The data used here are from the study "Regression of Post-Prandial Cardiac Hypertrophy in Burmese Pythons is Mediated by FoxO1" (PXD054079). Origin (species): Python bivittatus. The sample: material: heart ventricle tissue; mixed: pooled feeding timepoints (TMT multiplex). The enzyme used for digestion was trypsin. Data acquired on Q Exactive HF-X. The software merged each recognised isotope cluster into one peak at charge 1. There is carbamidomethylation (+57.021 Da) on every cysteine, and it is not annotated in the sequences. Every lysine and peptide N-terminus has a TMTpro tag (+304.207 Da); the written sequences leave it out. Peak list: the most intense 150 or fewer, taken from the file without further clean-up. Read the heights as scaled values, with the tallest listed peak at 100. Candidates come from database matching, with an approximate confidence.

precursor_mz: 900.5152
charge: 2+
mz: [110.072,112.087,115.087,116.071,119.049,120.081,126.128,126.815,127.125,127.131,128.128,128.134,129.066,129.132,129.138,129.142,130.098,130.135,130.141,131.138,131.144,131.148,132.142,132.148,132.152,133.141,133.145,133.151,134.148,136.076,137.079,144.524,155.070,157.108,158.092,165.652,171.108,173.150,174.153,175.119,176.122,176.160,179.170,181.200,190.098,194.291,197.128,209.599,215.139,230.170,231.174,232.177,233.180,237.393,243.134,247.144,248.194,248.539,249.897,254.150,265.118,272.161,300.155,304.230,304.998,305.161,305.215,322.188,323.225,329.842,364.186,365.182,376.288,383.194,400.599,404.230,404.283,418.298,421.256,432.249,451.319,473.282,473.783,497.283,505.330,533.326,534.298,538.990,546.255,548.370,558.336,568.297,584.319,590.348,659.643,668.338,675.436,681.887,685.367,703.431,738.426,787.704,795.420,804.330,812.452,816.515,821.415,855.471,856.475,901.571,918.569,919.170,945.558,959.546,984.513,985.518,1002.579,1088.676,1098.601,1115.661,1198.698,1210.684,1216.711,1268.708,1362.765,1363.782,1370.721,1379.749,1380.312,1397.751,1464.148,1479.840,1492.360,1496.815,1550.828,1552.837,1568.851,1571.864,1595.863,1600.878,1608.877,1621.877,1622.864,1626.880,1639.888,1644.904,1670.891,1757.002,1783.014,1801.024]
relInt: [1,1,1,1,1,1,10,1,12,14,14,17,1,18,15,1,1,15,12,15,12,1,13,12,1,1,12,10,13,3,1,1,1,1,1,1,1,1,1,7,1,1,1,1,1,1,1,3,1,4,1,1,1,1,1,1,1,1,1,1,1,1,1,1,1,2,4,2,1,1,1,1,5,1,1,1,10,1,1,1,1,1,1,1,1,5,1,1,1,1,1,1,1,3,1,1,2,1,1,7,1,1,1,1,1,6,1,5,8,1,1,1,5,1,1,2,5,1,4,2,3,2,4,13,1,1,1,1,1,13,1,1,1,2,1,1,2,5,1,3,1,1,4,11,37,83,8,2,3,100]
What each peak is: 175.12 [y_1]; 322.19 [y_2]; 421.26 [y_3]; 584.32 [y_4]; 685.37 [y_5]; 855.47 [y_7]; 984.51 [y_8]; 1210.68 [y_10]; 404.28 [b_1]; 533.33 [b_2]; 590.35 [b_3]; 703.43 [b_4]; 816.52 [b_5]; 945.56 [b_6]; 1002.58 [b_7]; 1115.66 [b_8]; 1216.71 [b_9]; 157.11 [y_1-H2O]; 158.09 [y_1-NH3]; 305.16 [y_2-NH3]; 404.23 [y_3-NH3]; 668.34 [y_5-NH3]; 1198.70 [b_9-H2O]; 376.29 [a_1]; 505.33 [a_2]; 675.44 [a_4]; 254.15 [int(GLT-H2O)]; 272.16 [int(GLT)]; 300.16 [int(EGL)]; 364.19 [int(TYV)]; 112.09 [Imm-R-NH3]; 120.08 [Imm-F]; 136.08 [Imm-Y]; 305.22 [whole tag]; 126.13 [reporter]; 127.13 [reporter]; 127.13 [reporter]; 128.13 [reporter]; 128.13 [reporter]; 129.13 [reporter]; 129.14 [reporter]; 129.14 [reporter]; 130.14 [reporter]; 130.14 [reporter]; 131.14 [reporter]; 131.14 [reporter]; 131.15 [reporter]; 132.14 [reporter]; 132.15 [reporter]; 132.15 [reporter]; 133.14 [reporter]; 133.15 [reporter]; 133.15 [reporter]; 134.15 [reporter]; 137.08 [Imm-Y M+1]; 176.12 [y_1 M+1]
Possible peptides:
1. VEGLLEGLTYVFR (secure, 99%)
Chemical formula: C78[13C]7H135N17[15N]2O23
Calculated monoisotopic mass: 1799.0154 Da
Error: +0.3 ppm
Backbone bonds with an ion: 12 of 12
Protein's organism: Python bivittatus
Precursor neutral mass: 1799.016 Da
Residues whose order the peaks leave open: none